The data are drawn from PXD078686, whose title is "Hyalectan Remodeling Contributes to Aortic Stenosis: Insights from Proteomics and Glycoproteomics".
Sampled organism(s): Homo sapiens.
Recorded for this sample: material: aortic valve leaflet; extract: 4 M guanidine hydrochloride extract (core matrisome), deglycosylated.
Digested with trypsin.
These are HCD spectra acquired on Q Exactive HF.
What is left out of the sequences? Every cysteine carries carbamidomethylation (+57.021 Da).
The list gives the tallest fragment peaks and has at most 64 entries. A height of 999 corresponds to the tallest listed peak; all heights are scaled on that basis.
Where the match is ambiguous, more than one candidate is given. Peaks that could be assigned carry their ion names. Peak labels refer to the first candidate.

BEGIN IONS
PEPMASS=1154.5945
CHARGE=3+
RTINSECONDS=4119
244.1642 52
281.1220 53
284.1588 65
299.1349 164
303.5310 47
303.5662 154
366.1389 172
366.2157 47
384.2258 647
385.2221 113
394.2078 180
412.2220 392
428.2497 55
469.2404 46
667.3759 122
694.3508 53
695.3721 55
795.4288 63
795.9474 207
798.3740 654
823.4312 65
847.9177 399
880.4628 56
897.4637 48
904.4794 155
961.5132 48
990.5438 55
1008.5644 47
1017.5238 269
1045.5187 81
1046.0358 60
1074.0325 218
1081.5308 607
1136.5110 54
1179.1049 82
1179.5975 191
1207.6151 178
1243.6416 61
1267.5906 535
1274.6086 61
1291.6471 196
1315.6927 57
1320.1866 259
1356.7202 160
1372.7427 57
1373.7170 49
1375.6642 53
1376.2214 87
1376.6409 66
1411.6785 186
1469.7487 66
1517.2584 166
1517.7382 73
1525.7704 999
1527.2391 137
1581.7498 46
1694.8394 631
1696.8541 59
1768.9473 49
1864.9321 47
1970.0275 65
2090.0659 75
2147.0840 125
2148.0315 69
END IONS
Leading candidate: unknown
Precursor neutral mass: 3460.762 Da